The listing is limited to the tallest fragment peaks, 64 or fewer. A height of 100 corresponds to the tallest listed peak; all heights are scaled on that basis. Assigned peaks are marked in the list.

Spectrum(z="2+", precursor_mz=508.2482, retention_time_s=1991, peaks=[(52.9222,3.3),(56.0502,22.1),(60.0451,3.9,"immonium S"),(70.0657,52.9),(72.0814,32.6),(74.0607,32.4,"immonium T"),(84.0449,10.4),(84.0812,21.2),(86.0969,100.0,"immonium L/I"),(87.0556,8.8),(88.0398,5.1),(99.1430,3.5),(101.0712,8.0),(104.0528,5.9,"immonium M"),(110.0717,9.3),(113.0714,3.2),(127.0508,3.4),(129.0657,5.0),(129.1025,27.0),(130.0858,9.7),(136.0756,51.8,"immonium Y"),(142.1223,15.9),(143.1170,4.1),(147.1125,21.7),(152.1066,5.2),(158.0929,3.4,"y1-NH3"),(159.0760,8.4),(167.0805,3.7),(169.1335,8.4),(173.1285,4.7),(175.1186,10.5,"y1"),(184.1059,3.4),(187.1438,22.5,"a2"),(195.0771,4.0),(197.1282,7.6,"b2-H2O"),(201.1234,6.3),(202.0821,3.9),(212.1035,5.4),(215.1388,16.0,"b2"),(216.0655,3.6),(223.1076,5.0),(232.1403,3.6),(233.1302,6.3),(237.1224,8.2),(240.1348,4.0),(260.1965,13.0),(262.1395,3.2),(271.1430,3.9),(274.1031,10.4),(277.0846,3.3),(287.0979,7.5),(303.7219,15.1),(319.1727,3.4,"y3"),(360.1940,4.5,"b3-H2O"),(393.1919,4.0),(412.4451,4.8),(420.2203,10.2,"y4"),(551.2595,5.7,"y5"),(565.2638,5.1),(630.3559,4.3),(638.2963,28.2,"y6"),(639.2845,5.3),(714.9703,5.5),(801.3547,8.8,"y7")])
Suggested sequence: LTYSMTGSR [99%]
Molecular formula: C42H70N12O15S
Mass error: +1.4 ppm
Intensity explained: 42%
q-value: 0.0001
Order taken from the database: L1-T2, G7-S8

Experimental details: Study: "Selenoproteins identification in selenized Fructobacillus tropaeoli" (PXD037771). Taxon: Fructobacillus tropaeoli. The sample: strain: CRL 2034; material: cell-free extract; medium: MRSf; time: 24 h growth; extract: size-exclusion chromatography selenium peak fraction, trypsin digest. The proteins underwent trypsin digestion. Data were collected with HCD fragmentation on Q Exactive HF.